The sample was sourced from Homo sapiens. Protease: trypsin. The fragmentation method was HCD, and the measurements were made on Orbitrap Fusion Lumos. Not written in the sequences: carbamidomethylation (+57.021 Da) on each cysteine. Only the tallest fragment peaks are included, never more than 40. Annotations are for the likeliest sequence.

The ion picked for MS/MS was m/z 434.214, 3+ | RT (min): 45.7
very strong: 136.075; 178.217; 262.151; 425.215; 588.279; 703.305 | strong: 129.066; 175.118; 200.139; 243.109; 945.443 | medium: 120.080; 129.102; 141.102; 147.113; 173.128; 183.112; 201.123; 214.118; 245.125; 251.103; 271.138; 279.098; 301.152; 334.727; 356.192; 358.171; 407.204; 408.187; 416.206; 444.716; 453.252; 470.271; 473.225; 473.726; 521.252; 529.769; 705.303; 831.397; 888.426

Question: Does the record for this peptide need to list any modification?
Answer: Yes, specifically a diglycine remnant of ubiquitin on K5.

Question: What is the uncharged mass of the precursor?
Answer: Multiplying (m/z − 1.00728) by 3 gives a neutral mass of 1299.620 Da.

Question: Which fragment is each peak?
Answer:
m/z 175.118: y1
m/z 262.151: y2
m/z 425.215: y3
m/z 588.279: y4
m/z 703.305: y5
m/z 945.443: y6
m/z 473.225: y6++
m/z 529.769: y7++
m/z 129.066: b2
m/z 243.109: b3
m/z 356.192: b4
m/z 245.125: y2-NH3
m/z 407.204: y3-H2O
m/z 408.187: y3-NH3
m/z 521.252: y7-NH3++
m/z 251.103: internal-YS
m/z 279.098: internal-DY
m/z 358.171: internal-K[GG]D
m/z 470.271: internal-NLK[GG]
m/z 136.075: imm. Y

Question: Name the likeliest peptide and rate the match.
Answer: GANLK[GG]DYYSR
Confidence in the match: 99%

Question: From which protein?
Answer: ATP-dependent RNA helicase A (DHX9, Q08211), residues 142 to 151.

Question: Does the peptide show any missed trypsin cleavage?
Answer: No missed sites.

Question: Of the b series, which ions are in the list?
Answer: b2, b3 and b4.

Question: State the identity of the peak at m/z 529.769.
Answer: Identity of m/z 529.769: y7++ - the last 7 residues (LKDYYSR), charge 2+.